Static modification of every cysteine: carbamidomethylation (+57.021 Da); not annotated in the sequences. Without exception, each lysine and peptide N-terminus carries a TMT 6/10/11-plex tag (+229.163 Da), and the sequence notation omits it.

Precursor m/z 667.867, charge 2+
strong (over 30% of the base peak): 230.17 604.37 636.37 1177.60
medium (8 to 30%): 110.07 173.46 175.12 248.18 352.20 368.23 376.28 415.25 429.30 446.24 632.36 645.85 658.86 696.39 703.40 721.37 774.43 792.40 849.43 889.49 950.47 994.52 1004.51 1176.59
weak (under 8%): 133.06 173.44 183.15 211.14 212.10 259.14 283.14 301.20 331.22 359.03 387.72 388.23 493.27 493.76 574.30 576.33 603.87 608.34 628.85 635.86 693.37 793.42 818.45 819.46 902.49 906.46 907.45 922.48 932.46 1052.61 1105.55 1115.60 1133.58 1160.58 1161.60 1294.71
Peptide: TDAGFAGTPIR
Assignment confidence: very high, 99%
Other contenders: none in contention
Mods: only the fixed ones | Bond coverage: 9 of 10 | Neutral mass: 1333.719 Da
Ions assigned:
175.12 → y1
230.17 → whole tag
331.22 → b1
368.23 → y3-17
446.24 → b2
574.30 → b4
658.86 → precursor-18(2+)
721.37 → b5
792.40 → b6
818.45 → y8
849.43 → b7
889.49 → y9
922.48 → a8
932.46 → b8-18
950.47 → b8
1004.51 → y10

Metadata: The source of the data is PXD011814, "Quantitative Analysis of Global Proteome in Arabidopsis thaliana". Sample origin: Arabidopsis thaliana. Conditions of this sample: material: seedling. Proteolysis: trypsin. For these measurements the instrument was Q Exactive and fragmentation was done by HCD.